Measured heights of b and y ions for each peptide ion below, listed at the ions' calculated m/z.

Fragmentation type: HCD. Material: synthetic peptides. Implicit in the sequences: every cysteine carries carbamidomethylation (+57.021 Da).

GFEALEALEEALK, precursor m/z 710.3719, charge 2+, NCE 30
(147.113 0.08) "y_1", (205.097 0.60) "b_2", (260.197 0.07) "y_2", (331.234 0.12) "y_3", (334.140 0.42) "b_3", (405.177 0.32) "b_4", (460.277 0.18) "y_4", (508.287 0.01) "y_9^2", (518.261 0.10) "b_5", (589.319 0.26) "y_5"
(647.304 0.04) "b_6", (702.403 0.33) "y_6", (718.341 0.05) "b_7", (773.440 0.69) "y_7", (902.483 1.00) "y_8", (960.467 0.01) "b_9", (1015.567 0.61) "y_9", (1086.604 0.48) "y_10", (1215.647 0.18) "y_11"

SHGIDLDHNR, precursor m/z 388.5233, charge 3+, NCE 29
(175.119 0.24) "y_1", (213.614 0.58) "y_3^2", (225.098 1.00) "b_2", (271.128 0.21) "y_4^2", (282.120 0.22) "b_3", (289.162 0.48) "y_2", (327.670 0.27) "y_5^2", (385.183 0.22) "y_6^2", (395.204 0.04) "b_4", (426.221 0.86) "y_3"
(470.236 0.37) "y_8^2", (510.231 0.35) "b_5", (541.248 0.54) "y_4", (623.315 0.04) "b_6", (654.332 0.28) "y_5", (738.342 0.04) "b_7", (769.359 0.58) "y_6"

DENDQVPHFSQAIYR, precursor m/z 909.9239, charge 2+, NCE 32
(175.119 0.05) "y_1", (245.077 0.11) "b_2", (338.182 0.04) "y_2", (359.120 0.07) "b_3", (451.266 0.02) "y_3", (474.147 0.19) "b_4", (511.264 0.07) "y_8^2", (522.303 0.03) "y_4", (559.791 0.15) "y_9^2", (602.205 0.13) "b_5"
(609.325 0.01) "y_10^2", (650.362 0.02) "y_5", (701.274 0.07) "b_6", (730.868 0.01) "y_12^2", (737.394 0.12) "y_6", (787.889 0.01) "y_13^2", (884.462 0.13) "y_7", (935.385 0.02) "b_8", (1021.521 0.06) "y_8", (1118.574 1.00) "y_9"
(1217.643 0.06) "y_10", (1345.701 0.01) "y_11"

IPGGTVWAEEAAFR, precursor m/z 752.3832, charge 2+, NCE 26
(175.119 0.02) "y_1", (211.144 0.04) "b_2", (268.166 0.01) "b_3", (322.187 0.01) "y_2", (325.187 0.02) "b_4", (393.224 0.02) "y_3", (426.235 0.03) "b_5", (464.262 0.03) "y_4", (525.303 0.05) "b_6", (593.304 0.03) "y_5"
(695.841 1.00) "y_13^2", (711.382 0.02) "b_7", (722.347 0.05) "y_6", (782.420 0.01) "b_8", (793.384 0.12) "y_7", (979.463 0.21) "y_8", (1078.532 0.06) "y_9", (1179.579 0.02) "y_10", (1236.601 0.02) "y_11", (1293.622 0.10) "y_12"
(1390.675 0.02) "y_13"